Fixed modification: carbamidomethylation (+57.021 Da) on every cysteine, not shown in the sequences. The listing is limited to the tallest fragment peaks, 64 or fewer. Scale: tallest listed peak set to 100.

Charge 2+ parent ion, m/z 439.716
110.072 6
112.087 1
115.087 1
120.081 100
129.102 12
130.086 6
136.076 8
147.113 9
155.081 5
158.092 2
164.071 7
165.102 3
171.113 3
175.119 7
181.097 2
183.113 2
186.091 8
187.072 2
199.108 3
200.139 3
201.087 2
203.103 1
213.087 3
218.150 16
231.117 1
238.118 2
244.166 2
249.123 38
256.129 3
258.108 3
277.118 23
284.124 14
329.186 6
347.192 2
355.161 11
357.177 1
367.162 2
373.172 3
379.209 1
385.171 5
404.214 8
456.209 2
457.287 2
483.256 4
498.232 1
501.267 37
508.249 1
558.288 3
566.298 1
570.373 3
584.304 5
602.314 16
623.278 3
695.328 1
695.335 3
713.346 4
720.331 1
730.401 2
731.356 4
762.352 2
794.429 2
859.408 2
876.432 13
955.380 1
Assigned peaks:
120.081,immonium F
129.102,y1-H2O
130.086,y1-NH3
147.113,y1
155.081,int PG
171.113,int TP-CO
181.097,int TP-H2O
187.072,int GE
199.108,int TP
200.139,y2-H2O
201.087,int EA
218.150,y2
238.118,int TPG-H2O
249.123,a2
256.129,int TPG
258.108,int GEA
277.118,b2
284.124,int PGE
329.186,y3-H2O
347.192,y3
355.161,int PGEA
357.177,y7-H2O++
385.171,int ETPG
404.214,y4
483.256,y5-H2O
501.267,y5
584.304,y6-H2O
602.314,y6
713.346,y7-H2O
731.356,y7
Candidate peptides:
  FETPGEAK - very strong
Mods: none; Calculated mass: 877.4181 Da; Order taken from the database: none

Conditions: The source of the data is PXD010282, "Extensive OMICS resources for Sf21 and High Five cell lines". Species listed for the study: Spodoptera frugiperda and Trichoplusia ni. Sample conditions: strain: Sf21; material: cells; extract: tryptic peptides, high pH reversed-phase prefractionated; method: MaxQuant Andromeda peak list, HCD FTMS. Protease for the digest: trypsin. The software merged each recognised isotope cluster into one peak at charge 1.